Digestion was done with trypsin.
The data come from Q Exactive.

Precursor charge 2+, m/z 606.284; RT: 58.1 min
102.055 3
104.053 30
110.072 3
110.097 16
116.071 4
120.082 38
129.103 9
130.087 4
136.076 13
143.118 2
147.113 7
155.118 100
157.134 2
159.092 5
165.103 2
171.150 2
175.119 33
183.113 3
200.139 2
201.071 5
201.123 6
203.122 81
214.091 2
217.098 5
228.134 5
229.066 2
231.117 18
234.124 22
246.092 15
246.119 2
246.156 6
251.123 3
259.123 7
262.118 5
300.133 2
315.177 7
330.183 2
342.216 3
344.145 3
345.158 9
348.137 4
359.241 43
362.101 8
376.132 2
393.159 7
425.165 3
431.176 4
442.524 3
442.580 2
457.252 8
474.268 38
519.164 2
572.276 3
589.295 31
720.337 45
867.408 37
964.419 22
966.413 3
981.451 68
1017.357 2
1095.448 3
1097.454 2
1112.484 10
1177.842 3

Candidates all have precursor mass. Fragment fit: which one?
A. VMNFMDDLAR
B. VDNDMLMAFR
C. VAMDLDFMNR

A, i.e. VMNFMDDLAR. b and y ion matches: 12 for A, 2 for B and 2 for C.

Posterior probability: 99%
Labelled peaks: y1 at 175.119, y2 at 246.156, y3 at 359.241, y4 at 474.268, y5 at 589.295, y6 at 720.337, y7 at 867.408, y8 at 981.451, y9 at 1112.484, b2 at 231.117, b3 at 345.158, b8 at 966.413, y3-NH3 at 342.216, y5-NH3 at 572.276, y8-NH3 at 964.419, a2 at 203.122, internal NF-CO at 234.124, internal MN at 246.092, internal NF at 262.118, internal DDL at 344.145, internal MDD at 362.101, internal MNF at 393.159, imm(M) at 104.053, imm(F) at 120.082